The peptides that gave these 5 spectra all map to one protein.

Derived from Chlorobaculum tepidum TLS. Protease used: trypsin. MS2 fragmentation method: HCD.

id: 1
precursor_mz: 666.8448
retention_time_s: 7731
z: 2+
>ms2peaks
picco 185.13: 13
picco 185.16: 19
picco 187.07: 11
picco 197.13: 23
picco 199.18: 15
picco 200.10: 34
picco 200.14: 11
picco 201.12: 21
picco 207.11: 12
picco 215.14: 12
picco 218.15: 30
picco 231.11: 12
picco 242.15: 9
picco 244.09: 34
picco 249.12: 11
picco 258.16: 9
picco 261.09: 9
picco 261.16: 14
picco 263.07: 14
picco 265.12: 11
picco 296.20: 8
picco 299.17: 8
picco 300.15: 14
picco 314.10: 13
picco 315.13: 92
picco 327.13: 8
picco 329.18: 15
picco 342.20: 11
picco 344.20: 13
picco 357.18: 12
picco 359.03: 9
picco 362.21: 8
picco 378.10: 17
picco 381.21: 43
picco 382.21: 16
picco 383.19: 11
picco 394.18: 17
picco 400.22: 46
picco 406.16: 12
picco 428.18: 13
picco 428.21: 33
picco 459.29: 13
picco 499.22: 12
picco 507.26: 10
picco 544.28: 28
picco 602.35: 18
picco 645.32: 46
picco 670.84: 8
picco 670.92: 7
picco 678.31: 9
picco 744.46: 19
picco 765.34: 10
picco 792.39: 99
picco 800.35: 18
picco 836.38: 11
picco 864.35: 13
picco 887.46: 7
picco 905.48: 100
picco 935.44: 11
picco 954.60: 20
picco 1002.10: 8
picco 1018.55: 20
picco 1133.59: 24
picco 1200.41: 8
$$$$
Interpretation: AGADIIFTYYAK
Probability: 0.99
Identified fragments: 218.15: y(2); 381.21: y(3); 544.28: y(4); 645.32: y(5); 792.39: y(6); 905.48: y(7); 1018.55: y(8); 1133.59: y(9); 200.10: b(3); 315.13: b(4); 428.21: b(5); 200.14: y(2)-H2O; 201.12: y(2)-NH3; 887.46: y(7)-H2O; 400.22: a(5); 187.07: internal AD; 231.11: internal FT-H2O; 244.09: internal GAD; 249.12: internal FT; 261.16: internal IF; 265.12: internal TY; 300.15: internal ADI; 327.13: internal YY; 342.20: internal DII; 344.20: internal IFT-H2O; 357.18: internal GADI; 362.21: internal IFT; 428.18: internal TYY; 499.22: internal TYYA

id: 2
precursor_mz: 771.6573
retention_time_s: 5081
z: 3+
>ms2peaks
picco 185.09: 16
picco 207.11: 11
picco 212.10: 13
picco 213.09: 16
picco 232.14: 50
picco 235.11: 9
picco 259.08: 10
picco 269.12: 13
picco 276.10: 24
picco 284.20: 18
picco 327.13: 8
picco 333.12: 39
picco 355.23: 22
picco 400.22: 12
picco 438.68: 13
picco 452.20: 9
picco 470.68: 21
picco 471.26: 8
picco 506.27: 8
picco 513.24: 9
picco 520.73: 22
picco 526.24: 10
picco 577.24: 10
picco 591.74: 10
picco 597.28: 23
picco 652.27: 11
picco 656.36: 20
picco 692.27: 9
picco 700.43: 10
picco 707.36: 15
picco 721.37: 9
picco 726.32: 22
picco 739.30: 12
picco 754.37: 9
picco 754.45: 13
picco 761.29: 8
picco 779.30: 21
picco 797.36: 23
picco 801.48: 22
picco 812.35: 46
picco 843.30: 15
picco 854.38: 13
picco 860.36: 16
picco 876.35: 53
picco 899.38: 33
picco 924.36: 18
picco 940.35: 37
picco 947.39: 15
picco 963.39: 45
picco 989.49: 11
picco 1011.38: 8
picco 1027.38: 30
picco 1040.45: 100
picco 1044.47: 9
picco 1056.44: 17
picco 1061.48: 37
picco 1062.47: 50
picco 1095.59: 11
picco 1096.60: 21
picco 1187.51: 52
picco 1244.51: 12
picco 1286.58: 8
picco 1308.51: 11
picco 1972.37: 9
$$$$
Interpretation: MAVSHAEAGADFVSPSDM[Oxidation]M[Oxidation]DGR
Probability: 0.99
Identified fragments: 232.14: y(2); 843.30: y(7); 940.35: y(8); 470.68: y(8)²⁺; 1027.38: y(9); 526.24: b(5); 597.28: b(6); 726.32: b(7); 797.36: b(8); 854.38: b(9); 1040.45: b(11); 520.73: b(11)²⁺; 1187.51: b(12); 1286.58: b(13); 577.24: y(5)-CH4SO; 692.27: y(6)-CH4SO; 779.30: y(7)-CH4SO; 876.35: y(8)-CH4SO; 438.68: y(8)-CH4SO²⁺; 963.39: y(9)-CH4SO

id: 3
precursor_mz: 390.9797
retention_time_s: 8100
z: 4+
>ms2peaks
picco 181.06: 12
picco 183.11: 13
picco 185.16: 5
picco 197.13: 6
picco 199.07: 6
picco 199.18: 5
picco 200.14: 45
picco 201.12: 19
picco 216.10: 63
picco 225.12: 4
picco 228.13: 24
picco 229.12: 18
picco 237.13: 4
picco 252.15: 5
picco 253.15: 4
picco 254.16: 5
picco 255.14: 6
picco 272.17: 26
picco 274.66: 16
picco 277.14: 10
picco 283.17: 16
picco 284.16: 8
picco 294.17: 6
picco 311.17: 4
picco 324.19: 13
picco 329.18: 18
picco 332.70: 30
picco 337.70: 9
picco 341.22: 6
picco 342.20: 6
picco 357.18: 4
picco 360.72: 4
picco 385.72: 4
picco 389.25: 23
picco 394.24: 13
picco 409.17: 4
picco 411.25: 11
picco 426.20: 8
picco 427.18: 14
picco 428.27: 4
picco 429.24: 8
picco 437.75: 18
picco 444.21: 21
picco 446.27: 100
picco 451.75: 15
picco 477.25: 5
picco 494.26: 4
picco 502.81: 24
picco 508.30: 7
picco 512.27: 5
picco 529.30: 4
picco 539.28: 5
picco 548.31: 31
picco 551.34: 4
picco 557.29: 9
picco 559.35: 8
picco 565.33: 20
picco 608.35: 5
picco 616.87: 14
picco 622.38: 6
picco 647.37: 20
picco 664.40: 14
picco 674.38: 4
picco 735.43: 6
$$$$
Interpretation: SQLDLLNIVHRPR
Probability: 0.99
Identified fragments: 272.17: y(2); 428.27: y(3); 565.33: y(4); 283.17: y(4)²⁺; 664.40: y(5); 332.70: y(5)²⁺; 389.25: y(6)²⁺; 446.27: y(7)²⁺; 502.81: y(8)²⁺; 559.35: y(9)²⁺; 616.87: y(10)²⁺; 216.10: b(2); 329.18: b(3); 444.21: b(4); 557.29: b(5); 254.16: y(2)-H2O; 255.14: y(2)-NH3; 411.25: y(3)-NH3; 548.31: y(4)-NH3; 274.66: y(4)-NH3²⁺; 647.37: y(5)-NH3; 324.19: y(5)-NH3²⁺; 437.75: y(7)-NH3²⁺; 608.35: y(10)-NH3²⁺; 199.07: b(2)-NH3; 311.17: b(3)-H2O; 426.20: b(4)-H2O; 427.18: b(4)-NH3; 539.28: b(5)-H2O; 529.30: a(5); 200.14: internal LN-CO; 201.12: internal LD-CO; 228.13: internal LN; 229.12: internal LD; 237.13: internal VH; 294.17: internal HR; 341.22: internal LLN; 342.20: internal LDL; 357.18: internal QLD

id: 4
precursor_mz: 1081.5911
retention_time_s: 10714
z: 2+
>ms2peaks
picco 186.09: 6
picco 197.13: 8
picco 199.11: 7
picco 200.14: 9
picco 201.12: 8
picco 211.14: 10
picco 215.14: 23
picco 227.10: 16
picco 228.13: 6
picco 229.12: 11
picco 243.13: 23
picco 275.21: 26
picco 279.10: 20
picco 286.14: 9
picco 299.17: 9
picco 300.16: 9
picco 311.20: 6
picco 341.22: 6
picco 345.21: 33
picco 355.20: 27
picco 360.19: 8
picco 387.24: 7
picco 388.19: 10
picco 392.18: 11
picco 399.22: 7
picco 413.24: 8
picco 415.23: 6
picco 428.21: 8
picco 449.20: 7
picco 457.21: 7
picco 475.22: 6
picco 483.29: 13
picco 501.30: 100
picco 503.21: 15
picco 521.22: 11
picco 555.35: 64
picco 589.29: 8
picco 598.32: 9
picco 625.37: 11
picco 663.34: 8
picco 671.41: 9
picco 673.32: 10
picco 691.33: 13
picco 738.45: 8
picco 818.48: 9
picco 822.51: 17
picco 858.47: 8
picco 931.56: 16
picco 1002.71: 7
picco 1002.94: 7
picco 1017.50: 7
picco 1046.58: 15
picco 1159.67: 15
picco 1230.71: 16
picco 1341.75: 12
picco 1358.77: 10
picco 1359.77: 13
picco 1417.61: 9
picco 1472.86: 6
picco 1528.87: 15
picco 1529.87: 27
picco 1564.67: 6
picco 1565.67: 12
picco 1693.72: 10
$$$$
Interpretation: ELYDLGIQAIDLFGIPEKK
Probability: 0.99
Identified fragments: 275.21: y(2); 501.30: y(4); 671.41: y(6); 818.48: y(7); 931.56: y(8); 1046.58: y(9); 1159.67: y(10); 1230.71: y(11); 1358.77: y(12); 1528.87: y(14); 243.13: b(2); 521.22: b(4); 691.33: b(6); 483.29: y(4)-H2O; 1341.75: y(12)-NH3; 388.19: b(3)-H2O; 503.21: b(4)-H2O; 673.32: b(6)-H2O; 215.14: a(2); 663.34: a(6); 199.11: internal PE-CO; 201.12: internal DL-CO; 211.14: internal IP; 227.10: internal PE; 229.12: internal DL; 279.10: internal YD; 286.14: internal DLG; 299.17: internal GIQ; 300.16: internal AID; 355.20: internal PEK; 392.18: internal LYD; 399.22: internal DLGI; 413.24: internal AIDL; 415.23: internal FGIP; 428.21: internal QAID; 449.20: internal YDLG; 1359.77: y(12) iso1; 1529.87: y(14) iso1

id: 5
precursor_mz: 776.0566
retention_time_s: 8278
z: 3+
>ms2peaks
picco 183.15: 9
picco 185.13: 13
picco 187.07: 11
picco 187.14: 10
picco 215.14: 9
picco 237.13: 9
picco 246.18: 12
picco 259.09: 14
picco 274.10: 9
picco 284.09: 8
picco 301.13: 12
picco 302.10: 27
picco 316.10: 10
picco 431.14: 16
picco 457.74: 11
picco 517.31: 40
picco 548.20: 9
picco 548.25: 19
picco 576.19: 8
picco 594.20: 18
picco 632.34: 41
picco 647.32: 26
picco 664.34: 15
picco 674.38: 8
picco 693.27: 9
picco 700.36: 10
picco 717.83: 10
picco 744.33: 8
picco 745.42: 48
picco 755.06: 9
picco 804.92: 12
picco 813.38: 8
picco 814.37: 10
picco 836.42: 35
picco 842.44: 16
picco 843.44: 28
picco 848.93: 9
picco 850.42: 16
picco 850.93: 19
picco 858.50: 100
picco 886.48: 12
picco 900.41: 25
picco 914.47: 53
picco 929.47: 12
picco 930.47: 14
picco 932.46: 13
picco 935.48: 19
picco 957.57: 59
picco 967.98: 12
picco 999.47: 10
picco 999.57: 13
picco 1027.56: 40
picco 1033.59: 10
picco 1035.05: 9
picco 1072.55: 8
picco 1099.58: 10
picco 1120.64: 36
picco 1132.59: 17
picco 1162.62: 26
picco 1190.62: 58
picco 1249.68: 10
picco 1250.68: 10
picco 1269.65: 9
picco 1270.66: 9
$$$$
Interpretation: ERFDVPVAIYHVSGEYAM[Oxidation]VK
Probability: 0.98
Identified fragments: 246.18: y(2); 813.38: y(7); 900.41: y(8); 548.25: b(4); 647.32: b(5); 843.44: b(7); 914.47: b(8); 457.74: b(8)²⁺; 1027.56: b(9); 1190.62: b(10); 664.34: b(11)²⁺; 850.42: b(15)²⁺; 836.42: y(8)-CH4SO; 935.48: y(9)-CH4SO; 1072.55: y(10)-CH4SO; 886.48: a(8); 999.57: a(9); 1162.62: a(10); 274.10: internal SGE; 850.93: b(15)²⁺ iso1

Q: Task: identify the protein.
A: Delta-aminolevulinic acid dehydratase (hemB, Q8KCJ0).

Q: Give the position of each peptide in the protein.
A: SQLDLLNIVHRPR (2-14), ELYDLGIQAIDLFGIPEKK (72-90), MAVSHAEAGADFVSPSDMMDGR (155-176), ERFDVPVAIYHVSGEYAMVK (267-286), AGADIIFTYYAK (310-321).

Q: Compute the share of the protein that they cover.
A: The covered part amounts to 86 of 328 residues (26%).